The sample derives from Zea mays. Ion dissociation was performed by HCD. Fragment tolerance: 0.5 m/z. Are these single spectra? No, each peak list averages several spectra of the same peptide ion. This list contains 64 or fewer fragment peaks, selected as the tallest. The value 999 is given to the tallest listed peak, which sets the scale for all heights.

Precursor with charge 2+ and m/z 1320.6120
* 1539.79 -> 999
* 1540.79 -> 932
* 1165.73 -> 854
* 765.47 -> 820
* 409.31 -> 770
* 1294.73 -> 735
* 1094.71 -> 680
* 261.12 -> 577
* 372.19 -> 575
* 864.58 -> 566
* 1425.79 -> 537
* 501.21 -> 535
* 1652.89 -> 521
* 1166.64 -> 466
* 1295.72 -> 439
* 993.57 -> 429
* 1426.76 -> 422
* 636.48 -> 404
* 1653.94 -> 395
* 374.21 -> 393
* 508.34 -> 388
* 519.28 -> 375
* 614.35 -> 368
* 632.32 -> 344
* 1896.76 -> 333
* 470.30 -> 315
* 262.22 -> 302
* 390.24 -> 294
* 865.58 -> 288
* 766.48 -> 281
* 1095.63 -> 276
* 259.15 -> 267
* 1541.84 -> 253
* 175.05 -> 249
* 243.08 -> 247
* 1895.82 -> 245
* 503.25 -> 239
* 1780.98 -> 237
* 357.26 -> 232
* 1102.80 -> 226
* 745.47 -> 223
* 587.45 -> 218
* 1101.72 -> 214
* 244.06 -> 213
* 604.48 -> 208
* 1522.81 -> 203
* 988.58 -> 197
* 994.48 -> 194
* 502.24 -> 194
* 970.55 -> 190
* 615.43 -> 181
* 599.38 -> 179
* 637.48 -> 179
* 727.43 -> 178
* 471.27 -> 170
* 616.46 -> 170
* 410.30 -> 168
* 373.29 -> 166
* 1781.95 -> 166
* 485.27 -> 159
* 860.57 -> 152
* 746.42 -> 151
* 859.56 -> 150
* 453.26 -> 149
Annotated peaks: y1+ 175.05; y3+ 409.31; y4+ 508.34; y5+ 636.48; y6+ 765.47; y7+ 864.58; y8+ 993.57; y9+ 1094.71; y10+ 1165.73; y11+ 1294.73; y12+ 1425.79; y13+ 1539.79; y14+ 1652.89; y15+ 1780.98; b2+ 259.15; b3+ 390.24; b4+ 519.28; b5+ 632.32; b6+ 745.47; b7+ 860.57; b8+ 988.58; b9+ 1101.72; y13-NH3+ 1522.81; b3-H2O+ 372.19; b4-H2O+ 501.21; b5-H2O+ 614.35; b6-H2O+ 727.43; b8-H2O+ 970.55; a5+ 604.48; b3-H2O+ M+1 373.29; y3+ M+1 410.30; b4-H2O+ M+1 502.24; b5-H2O+ M+1 615.43; y5+ M+1 637.48; y6+ M+1 766.48; y7+ M+1 865.58; y8+ M+1 994.48; y9+ M+1 1095.63; y10+ M+1 1166.64; y11+ M+1 1295.72; y12+ M+1 1426.76; y13+ M+1 1540.79; y14+ M+1 1653.94; y15+ M+1 1781.95
Candidates:
  EEMELLDQLNMEATEVEQVFSR | 99%
Formula: C111H178N28O42S2
Calculated mass: 2639.2095 Da
Matched intensity: 78%